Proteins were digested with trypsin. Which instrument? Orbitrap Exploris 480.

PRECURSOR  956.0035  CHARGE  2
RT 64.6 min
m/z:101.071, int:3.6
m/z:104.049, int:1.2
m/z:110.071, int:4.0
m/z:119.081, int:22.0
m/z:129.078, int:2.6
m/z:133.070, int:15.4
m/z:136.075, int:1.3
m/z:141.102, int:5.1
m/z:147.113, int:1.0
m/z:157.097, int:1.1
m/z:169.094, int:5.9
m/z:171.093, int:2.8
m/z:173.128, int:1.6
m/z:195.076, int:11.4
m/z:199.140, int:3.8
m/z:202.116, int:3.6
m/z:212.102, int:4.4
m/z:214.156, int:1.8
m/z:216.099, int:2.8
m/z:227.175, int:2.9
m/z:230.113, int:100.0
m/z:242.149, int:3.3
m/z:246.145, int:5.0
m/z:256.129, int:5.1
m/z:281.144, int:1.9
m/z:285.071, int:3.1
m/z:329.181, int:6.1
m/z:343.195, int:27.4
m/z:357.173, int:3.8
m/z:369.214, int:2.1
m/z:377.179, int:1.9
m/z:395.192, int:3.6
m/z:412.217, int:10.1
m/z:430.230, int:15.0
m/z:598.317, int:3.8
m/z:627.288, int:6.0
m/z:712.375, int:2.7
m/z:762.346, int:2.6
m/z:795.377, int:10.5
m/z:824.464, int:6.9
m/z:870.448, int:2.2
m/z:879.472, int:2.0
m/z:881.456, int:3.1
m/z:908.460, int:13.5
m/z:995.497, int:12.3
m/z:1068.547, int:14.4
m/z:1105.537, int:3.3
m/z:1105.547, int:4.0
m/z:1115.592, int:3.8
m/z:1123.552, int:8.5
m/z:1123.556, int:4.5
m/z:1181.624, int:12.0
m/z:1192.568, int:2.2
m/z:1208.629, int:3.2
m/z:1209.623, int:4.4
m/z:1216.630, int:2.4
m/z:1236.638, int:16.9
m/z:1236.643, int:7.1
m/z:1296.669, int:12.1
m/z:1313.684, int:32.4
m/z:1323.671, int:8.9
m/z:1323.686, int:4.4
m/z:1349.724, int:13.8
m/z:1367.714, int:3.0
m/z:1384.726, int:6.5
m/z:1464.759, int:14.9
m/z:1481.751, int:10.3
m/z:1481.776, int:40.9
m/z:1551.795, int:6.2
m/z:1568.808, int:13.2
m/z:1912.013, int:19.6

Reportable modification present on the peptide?
Nope.

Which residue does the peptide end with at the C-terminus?
N, that is, asparagine.

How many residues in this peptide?
Residue count: 18.

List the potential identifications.
1. TQLSPAPTGSFHISQLLN, 0.99

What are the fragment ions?
230.113: b2+, 1481.776: y14+, 1313.684: y12+, 343.195: b3+, 430.230: b4+, 1464.759: y14-NH3+, 1568.808: y15+, 1296.669: y12-NH3+, 412.217: b4-H2O+, 824.464: y7+, 1384.726: y13+, 1551.795: y15-NH3+, 329.181: QLS internal, 627.288: PTGSFH internal, 256.129: SPA internal, 246.145: y2+, 212.102: b2-H2O+, 110.071: immonium H, 1115.592: y10+, 598.317: b6+, 101.071: immonium Q, 202.116: a2+, 242.149: QL internal, 881.456: b17-NH3++, 227.175: LL internal, 216.099: SQ internal, 1216.630: y11+, 369.214: LSPA internal, 214.156: QL-CO internal

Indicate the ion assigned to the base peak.
The peak at m/z 230.113 is assigned to b2+, which represents the first 2 residues (TQ), charge 1+.

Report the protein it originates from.
Vitellogenin (EOD39_12989, A0A662YPP2, Acipenser ruthenus), residues 815 to 832.